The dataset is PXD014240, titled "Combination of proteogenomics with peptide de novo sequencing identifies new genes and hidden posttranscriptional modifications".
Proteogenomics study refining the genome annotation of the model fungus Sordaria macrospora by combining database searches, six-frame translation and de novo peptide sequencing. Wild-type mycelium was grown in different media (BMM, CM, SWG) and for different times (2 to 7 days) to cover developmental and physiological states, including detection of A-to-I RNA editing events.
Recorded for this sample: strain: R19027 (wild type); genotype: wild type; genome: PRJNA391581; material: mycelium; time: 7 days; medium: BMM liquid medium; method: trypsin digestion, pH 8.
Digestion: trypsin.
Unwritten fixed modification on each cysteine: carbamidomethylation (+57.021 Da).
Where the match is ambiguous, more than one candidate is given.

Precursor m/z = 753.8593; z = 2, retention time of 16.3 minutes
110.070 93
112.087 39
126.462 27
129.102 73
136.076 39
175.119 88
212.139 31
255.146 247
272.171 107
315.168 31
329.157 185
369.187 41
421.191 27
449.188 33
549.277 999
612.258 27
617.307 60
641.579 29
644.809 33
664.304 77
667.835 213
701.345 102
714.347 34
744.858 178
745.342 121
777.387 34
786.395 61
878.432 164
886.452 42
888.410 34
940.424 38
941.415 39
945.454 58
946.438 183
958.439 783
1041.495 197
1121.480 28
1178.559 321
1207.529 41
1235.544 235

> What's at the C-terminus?
The residue is arginine (R).

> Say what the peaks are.
110.070 (imm(H)), 112.087 (imm(R-NH3)), 136.076 (imm(Y)), 175.119 (y1+), 255.146 (y2-NH3+), 272.171 (y2+), 329.157 (b3+), 369.187 (y3-NH3+), 449.188 (b4-NH3+), 549.277 (y4+), 612.258 (b5-NH3+), 664.304 (y5+), 667.835 (y10++), 744.858 (p-H2O++), 745.342 (p-NH3++), 777.387 (y6+), 878.432 (y7+), 940.424 (b8-H2O+), 941.415 (b8-NH3+), 958.439 (b8+), 1041.495 (y8+), 1178.559 (y9+), 1235.544 (b10+)

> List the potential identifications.
GDRHYTIDYNPR - 99%

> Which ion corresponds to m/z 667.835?
The ion y10++ accounts for m/z 667.835: the last 10 residues (RHYTIDYNPR), charge 2+.

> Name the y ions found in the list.
y1, y2, y4, y5, y6, y7, y8, y9 and y10.

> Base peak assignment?
At m/z 549.277 the ion is y4+, which denotes the last 4 residues (YNPR), charge 1+.

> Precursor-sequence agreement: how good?
The calculated m/z is 753.8578, so the error is +1.9 ppm.